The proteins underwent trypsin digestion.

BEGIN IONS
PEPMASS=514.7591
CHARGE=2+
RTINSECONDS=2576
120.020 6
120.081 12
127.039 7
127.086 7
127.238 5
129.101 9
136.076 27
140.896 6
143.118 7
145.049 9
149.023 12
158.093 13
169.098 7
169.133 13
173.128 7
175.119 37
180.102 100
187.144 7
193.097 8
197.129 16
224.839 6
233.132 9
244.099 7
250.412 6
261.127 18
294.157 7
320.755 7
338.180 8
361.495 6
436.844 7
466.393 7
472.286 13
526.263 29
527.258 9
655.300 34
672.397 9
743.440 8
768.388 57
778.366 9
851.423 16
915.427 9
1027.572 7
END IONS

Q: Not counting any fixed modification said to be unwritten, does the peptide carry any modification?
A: Yes. Modification list: oxidation on M2.

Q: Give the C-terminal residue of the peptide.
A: Arginine, written R.

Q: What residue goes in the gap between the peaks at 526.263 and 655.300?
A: Subtraction gives 129.037, which matches the residue mass of glutamate (E) (129.043).

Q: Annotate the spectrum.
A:
| m/z | ion |
|---|---|
| 175.12 | y1 +R |
| 338.18 | y2 +Y |
| 526.26 | y4 +TS |
| 655.30 | y5 +E |
| 768.39 | y6 +L |
| 915.43 | y7 +M[+15.9949] |
| 261.13 | b2 +IM[+15.9949] |
| 158.09 | y1-NH3 |
| 851.42 | y7-CH4SO |
| 197.13 | b2-CH4SO |
| 233.13 | a2 |
| 136.08 | Imm-Y |

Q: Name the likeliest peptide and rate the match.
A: IM[+15.9949]LETSYR
Certainty: high, 99%